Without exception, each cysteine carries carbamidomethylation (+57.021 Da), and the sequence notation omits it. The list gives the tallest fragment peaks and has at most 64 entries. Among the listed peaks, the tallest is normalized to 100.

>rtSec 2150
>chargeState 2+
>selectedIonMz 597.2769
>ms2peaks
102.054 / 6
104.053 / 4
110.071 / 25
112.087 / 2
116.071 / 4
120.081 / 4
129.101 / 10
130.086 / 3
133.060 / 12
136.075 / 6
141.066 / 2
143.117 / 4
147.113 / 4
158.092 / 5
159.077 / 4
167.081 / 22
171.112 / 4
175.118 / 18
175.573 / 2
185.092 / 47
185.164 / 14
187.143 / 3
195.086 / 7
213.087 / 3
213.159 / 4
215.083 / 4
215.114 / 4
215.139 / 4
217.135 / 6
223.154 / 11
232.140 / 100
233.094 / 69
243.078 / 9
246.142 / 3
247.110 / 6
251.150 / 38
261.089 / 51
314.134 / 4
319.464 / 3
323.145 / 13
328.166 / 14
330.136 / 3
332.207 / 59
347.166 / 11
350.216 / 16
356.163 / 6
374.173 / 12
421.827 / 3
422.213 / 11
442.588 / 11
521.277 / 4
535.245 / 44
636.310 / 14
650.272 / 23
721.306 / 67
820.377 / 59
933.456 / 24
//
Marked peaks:
175.118 y1
232.140 y2
347.166 y3
535.245 y5
650.272 y6
721.306 y7
820.377 y8
933.456 y9
261.089 b2
374.173 b3
158.092 y1-NH3
215.114 y2-NH3
330.136 y3-NH3
243.078 b2-H2O
356.163 b3-H2O
102.054 a1
233.094 a2
143.117 int. VA-CO
171.112 int. VA
185.164 int. IV-CO
213.159 int. IV
104.053 imm. M
112.087 imm. R-NH3
Putative IDs:
1. EMIVADSTDGR: very high
Modifications: none
Formula: C47H80N14O20S
Precursor error: -0.1 ppm
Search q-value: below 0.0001
Order taken from the database: E1-M2, S7-T8
Probable co-eluting peptide: GHQVVDPDTLN/2 at m/z 597.79, with y1 133.060, b2 195.086, y2 246.142, b3 323.145, b4 422.213, b5 521.277, b6 636.310

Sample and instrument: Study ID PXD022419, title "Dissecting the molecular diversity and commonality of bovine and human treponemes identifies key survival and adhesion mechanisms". Recorded for this sample: material: cell pellet. Protein cleavage by trypsin. Instrument for these spectra: Q Exactive.